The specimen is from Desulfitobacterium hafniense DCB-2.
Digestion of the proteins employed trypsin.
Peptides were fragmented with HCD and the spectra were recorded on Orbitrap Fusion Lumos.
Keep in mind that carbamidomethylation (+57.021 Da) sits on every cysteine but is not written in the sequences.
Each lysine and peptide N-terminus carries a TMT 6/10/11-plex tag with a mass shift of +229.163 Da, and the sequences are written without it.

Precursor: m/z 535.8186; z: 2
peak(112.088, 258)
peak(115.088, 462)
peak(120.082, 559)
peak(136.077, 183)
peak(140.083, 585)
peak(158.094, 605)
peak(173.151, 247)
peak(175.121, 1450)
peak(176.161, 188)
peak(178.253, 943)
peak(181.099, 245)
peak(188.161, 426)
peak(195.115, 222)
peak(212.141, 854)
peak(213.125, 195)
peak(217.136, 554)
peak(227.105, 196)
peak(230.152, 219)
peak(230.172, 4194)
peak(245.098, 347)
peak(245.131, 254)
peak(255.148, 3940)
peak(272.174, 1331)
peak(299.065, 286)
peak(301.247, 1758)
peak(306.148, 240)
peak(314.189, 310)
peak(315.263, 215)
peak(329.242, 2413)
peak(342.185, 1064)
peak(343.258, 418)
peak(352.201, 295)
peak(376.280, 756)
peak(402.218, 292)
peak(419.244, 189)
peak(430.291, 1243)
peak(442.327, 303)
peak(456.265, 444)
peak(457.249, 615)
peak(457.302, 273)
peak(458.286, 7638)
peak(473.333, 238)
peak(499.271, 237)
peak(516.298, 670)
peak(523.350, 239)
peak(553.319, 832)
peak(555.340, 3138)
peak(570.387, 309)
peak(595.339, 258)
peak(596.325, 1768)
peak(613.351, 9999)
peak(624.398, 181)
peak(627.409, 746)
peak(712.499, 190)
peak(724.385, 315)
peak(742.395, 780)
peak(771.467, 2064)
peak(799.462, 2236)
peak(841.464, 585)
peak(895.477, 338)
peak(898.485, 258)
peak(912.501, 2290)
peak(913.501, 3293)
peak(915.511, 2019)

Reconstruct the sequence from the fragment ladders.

Given a precursor m/z of 535.8186 and a charge of 2+, the neutral mass equals 1069.623 Da.

y series (read from the C-terminus; start 19.018, water plus a proton):
y1 175.121: +156.103 = R
y2 272.174: +97.053 = P
y3 419.244: +147.070 = F
y4 516.298: +97.054 = P
y5 613.351: +97.053 = P
y6 742.395: +129.044 = E
Intact peptide (MH+) less the final y ion: 328.23 = V with the terminal +229.16

b ions in order from the N-terminus, measured from a proton (1.007):
b1 329.242: +328.235 = V with the terminal +229.16
b2 458.286: +129.044 = E
b3 555.340: +97.054 = P
b5 799.462: +244.122 = a gap that fits F + P, or L/I + M (order open)
Last b ion to whole peptide (MH+, less water): 253.16 = a gap that fits P + R (order open)

Match: VEPPFPR, calculated mass 1069.612 Da.

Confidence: 0.99
Marked peaks: 112.088 [Imm-R-NH3]; 120.082 [Imm-F]; 158.094 [y1-NH3]; 175.121 [y1]; 195.115 [internal PP]; 217.136 [internal PF-CO]; 227.105 [internal EP]; 230.172 [whole tag]; 245.131 [internal PF]; 255.148 [y2-NH3]; 272.174 [y2]; 301.247 [a1]; 329.242 [b1]; 342.185 [internal PPF]; 402.218 [y3-NH3]; 419.244 [y3]; 430.291 [a2]; 458.286 [b2]; 499.271 [y4-NH3]; 516.298 [y4]; 555.340 [b3]; 596.325 [y5-NH3]; 613.351 [y5]; 724.385 [y6-H2O]; 742.395 [y6]; 771.467 [a5]; 799.462 [b5]